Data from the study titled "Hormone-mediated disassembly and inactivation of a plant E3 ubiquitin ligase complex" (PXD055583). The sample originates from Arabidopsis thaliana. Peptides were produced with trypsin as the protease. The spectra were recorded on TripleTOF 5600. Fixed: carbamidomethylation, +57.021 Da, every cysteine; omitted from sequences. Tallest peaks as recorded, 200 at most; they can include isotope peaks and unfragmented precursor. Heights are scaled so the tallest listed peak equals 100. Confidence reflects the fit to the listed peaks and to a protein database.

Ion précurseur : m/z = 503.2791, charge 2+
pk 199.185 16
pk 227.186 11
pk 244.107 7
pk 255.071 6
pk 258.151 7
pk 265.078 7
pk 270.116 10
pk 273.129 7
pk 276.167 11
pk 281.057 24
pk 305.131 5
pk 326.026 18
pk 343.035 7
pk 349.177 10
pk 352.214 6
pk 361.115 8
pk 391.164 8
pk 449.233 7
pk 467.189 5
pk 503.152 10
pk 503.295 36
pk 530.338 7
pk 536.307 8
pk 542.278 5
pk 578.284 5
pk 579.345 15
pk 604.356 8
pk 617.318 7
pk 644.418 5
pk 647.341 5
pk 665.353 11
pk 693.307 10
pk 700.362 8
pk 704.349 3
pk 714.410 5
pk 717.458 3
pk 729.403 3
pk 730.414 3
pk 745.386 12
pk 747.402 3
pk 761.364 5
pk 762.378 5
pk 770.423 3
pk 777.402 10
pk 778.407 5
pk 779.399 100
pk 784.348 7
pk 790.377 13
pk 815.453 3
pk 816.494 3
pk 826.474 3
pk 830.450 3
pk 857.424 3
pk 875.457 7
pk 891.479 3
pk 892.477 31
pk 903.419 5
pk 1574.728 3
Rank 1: LLNEFIEK
Match probability: 45%
Also possible: ILNEFIEK 45%
These differ only by I and L, which have the same mass.
Assignments for the first candidate:
536.307  y4
665.353  y5
779.399  y6
892.477  y7
730.414  b6
647.341  y5-H2O
762.378  y6-NH3
875.457  y7-NH3
391.164  internal NEF